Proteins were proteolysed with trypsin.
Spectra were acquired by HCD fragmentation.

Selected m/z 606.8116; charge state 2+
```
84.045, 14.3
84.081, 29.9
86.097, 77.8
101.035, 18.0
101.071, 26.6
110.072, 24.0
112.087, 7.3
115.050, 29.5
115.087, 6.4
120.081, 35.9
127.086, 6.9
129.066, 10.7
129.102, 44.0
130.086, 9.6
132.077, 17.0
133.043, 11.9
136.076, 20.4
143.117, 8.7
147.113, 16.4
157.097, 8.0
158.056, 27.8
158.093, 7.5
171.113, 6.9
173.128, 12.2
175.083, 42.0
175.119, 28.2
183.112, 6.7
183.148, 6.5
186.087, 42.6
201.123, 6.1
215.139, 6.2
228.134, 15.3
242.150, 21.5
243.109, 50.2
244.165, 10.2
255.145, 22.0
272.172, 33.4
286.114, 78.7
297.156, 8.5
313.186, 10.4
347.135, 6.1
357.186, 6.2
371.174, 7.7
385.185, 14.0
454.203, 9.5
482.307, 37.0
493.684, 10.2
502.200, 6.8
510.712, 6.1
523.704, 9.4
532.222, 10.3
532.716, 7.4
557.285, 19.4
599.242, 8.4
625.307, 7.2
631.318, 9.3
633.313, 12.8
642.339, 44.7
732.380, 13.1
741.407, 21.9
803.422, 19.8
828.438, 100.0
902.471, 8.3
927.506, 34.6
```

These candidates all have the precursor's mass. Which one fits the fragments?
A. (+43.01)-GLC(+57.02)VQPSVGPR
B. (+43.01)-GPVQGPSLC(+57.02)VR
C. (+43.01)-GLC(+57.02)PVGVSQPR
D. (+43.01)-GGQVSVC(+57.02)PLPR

(+43.01)-GGQVSVC(+57.02)PLPR, listed as D. Looking at matched b and y ions, we get 3 for A, 3 for B, 3 for C and 11 for D.

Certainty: confident, 99%
Ion assignments: Q-NH3 immonium 84.045, L/I immonium 86.097, b(1)+ 101.035, Q immonium 101.071, R-NH3 immonium 112.087, C(cam) immonium 133.043, b(2)+ 158.056, y(1)-NH3+ 158.093, y(1)+ 175.119, int. GQ 186.087, int. QV 228.134, y(2)-NH3+ 255.145, y(2)+ 272.172, b(3)+ 286.114, int. SVC(+57.02) 347.135, a(4)+ 357.186, int. C(+57.02)PL 371.174, b(4)+ 385.185, b(5)-H2O+ 454.203, y(4)+ 482.307, y(5)-NH3+ 625.307, y(5)+ 642.339, y(6)+ 741.407, y(7)+ 828.438, y(8)+ 927.506